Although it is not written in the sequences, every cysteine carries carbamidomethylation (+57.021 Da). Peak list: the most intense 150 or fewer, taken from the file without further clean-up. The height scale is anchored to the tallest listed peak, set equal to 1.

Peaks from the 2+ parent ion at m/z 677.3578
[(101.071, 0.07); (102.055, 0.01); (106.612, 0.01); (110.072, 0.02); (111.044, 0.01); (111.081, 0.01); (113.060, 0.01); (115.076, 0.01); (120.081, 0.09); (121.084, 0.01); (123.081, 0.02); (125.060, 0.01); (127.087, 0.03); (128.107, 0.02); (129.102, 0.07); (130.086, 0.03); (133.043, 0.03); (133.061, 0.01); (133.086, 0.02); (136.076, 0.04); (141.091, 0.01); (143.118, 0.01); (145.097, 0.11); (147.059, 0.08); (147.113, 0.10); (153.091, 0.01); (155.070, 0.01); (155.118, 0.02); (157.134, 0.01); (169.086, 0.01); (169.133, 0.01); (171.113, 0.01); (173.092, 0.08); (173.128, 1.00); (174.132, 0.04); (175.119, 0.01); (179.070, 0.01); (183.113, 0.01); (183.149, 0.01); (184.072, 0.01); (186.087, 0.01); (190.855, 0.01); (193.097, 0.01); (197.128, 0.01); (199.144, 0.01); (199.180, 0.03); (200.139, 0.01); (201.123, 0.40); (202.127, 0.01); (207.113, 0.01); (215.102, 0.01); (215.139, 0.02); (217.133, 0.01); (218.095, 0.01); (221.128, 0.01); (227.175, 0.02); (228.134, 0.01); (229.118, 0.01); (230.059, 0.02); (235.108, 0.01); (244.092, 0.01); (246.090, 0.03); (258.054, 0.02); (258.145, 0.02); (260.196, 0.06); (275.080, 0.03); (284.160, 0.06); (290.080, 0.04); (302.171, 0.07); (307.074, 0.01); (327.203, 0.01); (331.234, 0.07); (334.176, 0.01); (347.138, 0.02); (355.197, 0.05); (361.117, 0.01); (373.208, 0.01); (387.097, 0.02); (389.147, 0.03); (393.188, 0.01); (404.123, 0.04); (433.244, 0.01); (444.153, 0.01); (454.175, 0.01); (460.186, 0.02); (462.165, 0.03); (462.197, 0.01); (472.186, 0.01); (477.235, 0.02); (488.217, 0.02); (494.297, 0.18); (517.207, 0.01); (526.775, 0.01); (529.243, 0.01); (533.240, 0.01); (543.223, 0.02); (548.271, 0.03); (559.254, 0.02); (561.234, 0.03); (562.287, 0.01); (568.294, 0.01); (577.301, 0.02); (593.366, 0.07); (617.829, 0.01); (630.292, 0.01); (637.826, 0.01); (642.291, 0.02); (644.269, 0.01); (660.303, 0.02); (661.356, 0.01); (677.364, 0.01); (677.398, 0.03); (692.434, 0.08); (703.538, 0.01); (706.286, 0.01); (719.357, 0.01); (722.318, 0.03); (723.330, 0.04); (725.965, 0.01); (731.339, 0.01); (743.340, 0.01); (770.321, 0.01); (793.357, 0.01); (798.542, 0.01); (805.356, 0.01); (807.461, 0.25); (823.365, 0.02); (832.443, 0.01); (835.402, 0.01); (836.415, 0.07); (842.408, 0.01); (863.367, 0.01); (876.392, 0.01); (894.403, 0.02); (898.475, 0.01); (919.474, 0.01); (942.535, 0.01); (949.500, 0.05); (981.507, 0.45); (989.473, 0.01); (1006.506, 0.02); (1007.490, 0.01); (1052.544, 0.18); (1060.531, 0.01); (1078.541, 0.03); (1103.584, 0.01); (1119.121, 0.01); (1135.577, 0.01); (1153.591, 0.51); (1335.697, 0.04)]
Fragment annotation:
imm Q	101.071
imm F	120.081
imm F iso1	121.084
y1-H2O+	129.102
y1-NH3+	130.086
y1+	147.113
a2+	173.128
a2+ iso1	174.132
b2-H2O+	183.113
int LT-H2O	197.128
b2+	201.123
b2+ iso1	202.127
int LT	215.139
y2+	260.196
b3-H2O+	284.160
b3+	302.171
int QFAD	462.197
y9++	526.775
y10-H2O++	568.294
b5+	577.301
b8-H2O+	876.392
b8+	894.403
b9-H2O+	989.473
b9+	1007.490
y9+	1052.544
y10-H2O+	1135.577
y10+	1153.591
Leading candidate: SLTQFADMISLK (confident)
Mods: none | Formula: C60H100N14O19S | Precursor error: +0.0 ppm | Share of listed intensity explained: 48% | Bond coverage: 7 of 11 | Protein: Desmoplakin (DSP, P15924) | Neutral mass: 1352.701 Da | Stretches of unproven order: S1-L2, Q4-F5, A6-M8

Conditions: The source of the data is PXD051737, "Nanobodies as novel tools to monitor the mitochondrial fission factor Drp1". The sample under study is from Homo sapiens. The sample: strain: U2OS; material: cell lysate pull-down (bound fraction); extract: nanotrap immunoprecipitation. Proteolysis was carried out with trypsin. Data acquired on Q Exactive HF. Fragment peaks have been charge-reduced to 1+ wherever their charge could be determined.